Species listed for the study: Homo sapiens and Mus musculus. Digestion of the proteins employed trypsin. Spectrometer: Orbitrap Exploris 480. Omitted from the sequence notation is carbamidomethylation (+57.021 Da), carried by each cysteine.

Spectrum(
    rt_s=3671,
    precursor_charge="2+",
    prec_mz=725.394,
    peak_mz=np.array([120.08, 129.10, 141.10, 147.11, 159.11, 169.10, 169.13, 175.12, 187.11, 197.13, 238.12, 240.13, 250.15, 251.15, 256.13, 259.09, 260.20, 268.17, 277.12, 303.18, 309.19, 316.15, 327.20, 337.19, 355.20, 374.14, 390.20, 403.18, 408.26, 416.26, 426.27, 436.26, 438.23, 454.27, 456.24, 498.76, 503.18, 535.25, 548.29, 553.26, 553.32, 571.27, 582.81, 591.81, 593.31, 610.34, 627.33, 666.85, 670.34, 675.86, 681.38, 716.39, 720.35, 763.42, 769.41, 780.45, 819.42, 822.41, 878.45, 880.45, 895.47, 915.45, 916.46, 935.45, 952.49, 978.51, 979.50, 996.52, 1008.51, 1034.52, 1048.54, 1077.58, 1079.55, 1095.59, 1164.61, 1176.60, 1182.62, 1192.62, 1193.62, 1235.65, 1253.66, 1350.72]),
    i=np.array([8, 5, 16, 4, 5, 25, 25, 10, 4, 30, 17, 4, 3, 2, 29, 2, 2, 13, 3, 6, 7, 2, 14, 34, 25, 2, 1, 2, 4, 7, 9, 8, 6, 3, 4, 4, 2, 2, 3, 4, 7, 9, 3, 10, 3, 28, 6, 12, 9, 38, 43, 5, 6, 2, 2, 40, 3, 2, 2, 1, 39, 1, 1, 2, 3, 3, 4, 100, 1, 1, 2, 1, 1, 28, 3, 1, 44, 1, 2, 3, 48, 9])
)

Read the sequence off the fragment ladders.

Converting the precursor at m/z 725.394 (2+) to neutral mass gives 1448.773 Da.

y ladder, read from the C-terminal end, beginning with water plus a proton (19.018):
y1 175.12: +156.10 = R
y2 303.18: +128.06 = Q
y3 416.26: +113.08 = L/I
y4 553.32: +137.06 = H
y5 610.34: +57.02 = G
y6 681.38: +71.04 = A
y7 780.45: +99.07 = V
y8 895.47: +115.02 = D
y9 996.52: +101.05 = T
y10 1095.59: +99.07 = V
y11 1182.62: +87.03 = S
y12 1253.66: +71.04 = A
y13 1350.72: +97.06 = P
The last y ion falls 99.06 short of MH+, which corresponds to V

b ladder (N-terminus first), start = proton (1.007):
b2 197.13: +196.12 = perhaps P + V (order unknown)
b3 268.17: +71.04 = A
b4 355.20: +87.03 = S
b5 454.27: +99.07 = V
b7 670.34: +216.07 = perhaps D + T, or E + S (order unknown)
b8 769.41: +99.07 = V
b? 1034.52: +265.11 = perhaps H + Q (order unknown)
(MH+ - H2O) less the final b ion: 397.25 = an unresolved gap

The peptide comes out as VPASVTDVAGHLQR, calculated mass 1448.774 Da. The ladders do not distinguish L from I.

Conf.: 0.99
Ions assigned:
mz,ion
141.10,internal PA-CO
159.11,internal SV-CO
169.10,internal PA
169.13,a2+
175.12,y1+
187.11,internal SV
197.13,b2+
238.12,internal PAS-H2O
250.15,b3-H2O+
251.15,internal HL
256.13,internal PAS
268.17,b3+
303.18,y2+
316.15,internal VTD
327.20,a4+
337.19,b4-H2O+
355.20,b4+
403.18,internal SVTD
416.26,y3+
426.27,a5+
436.26,b5-H2O+
454.27,b5+
456.24,internal PASVT
498.76,y9++
548.29,y10++
553.32,y4+
571.27,internal PASVTD
582.81,y11-H2O++
591.81,y11++
593.31,y5-NH3+
610.34,y5+
627.33,y12++
666.85,y13-H2O++
670.34,b7+
675.86,y13++
681.38,y6+
716.39,prec-H2O++
763.42,y7-NH3+
769.41,b8+
780.45,y7+
878.45,y8-NH3+
895.47,y8+
978.51,y9-H2O+
979.50,y9-NH3+
996.52,y9+
1034.52,b11+
1077.58,y10-H2O+
1095.59,y10+
1164.61,y11-H2O+
1182.62,y11+
1235.65,y12-H2O+
1253.66,y12+
1350.72,y13+